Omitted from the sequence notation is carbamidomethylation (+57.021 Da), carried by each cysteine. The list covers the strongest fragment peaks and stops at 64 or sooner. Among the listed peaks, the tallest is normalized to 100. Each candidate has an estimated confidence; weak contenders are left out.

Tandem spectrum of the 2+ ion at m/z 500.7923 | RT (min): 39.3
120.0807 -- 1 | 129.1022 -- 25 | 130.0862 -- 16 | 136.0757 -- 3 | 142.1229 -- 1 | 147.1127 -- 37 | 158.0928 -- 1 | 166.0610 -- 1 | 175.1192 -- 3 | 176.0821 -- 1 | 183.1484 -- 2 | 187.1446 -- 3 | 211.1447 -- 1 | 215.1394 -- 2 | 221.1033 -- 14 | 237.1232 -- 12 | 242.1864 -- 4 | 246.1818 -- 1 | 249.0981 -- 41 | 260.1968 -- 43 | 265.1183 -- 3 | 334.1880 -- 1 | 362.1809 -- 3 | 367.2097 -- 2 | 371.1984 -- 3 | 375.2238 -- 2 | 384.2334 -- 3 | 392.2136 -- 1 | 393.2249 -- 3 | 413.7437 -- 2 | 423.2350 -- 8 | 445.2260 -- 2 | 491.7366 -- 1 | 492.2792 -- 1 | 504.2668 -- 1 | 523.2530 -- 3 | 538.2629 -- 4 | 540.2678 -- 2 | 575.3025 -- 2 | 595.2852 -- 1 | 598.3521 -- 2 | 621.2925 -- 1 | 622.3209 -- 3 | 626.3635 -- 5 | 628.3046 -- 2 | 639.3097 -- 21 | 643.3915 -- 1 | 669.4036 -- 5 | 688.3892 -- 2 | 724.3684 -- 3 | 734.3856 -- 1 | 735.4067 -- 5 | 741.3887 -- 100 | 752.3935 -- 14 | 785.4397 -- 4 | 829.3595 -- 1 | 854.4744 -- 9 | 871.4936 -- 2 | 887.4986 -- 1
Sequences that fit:
* LNRIEDIK (high)
Formula: C43H77N13O14
Intensity explained: 57%
Backbone bonds with an ion: 6 of 7
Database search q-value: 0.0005
Measured neutral mass: 999.570 Da
Cleavage: one end was not made by the enzyme
Residues the ladder does not order: N2-R3
Assignments:
129.1022	y1-18
130.0862	y1-17
147.1127	y1
242.1864	y2-18
260.1968	y2
367.2097	b3-17
371.1984	b6^2
375.2238	y3
384.2334	b3
492.2792	parent-17^2
504.2668	y4
626.3635	b5
724.3684	b6-17
741.3887	b6
854.4744	b7
887.4986	y7

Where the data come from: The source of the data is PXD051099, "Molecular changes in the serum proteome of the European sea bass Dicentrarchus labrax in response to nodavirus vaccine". The sample material stems from Dicentrarchus labrax. Serum proteins run briefly into SDS-PAGE, excised as a single band, trypsin digested; peptides separated by reverse-phase nanoLC (Vanquish Neo) and analysed label-free on an Orbitrap Exploris 480. The protein sample was treated with trypsin for digestion. Spectrometer: Orbitrap Exploris 480.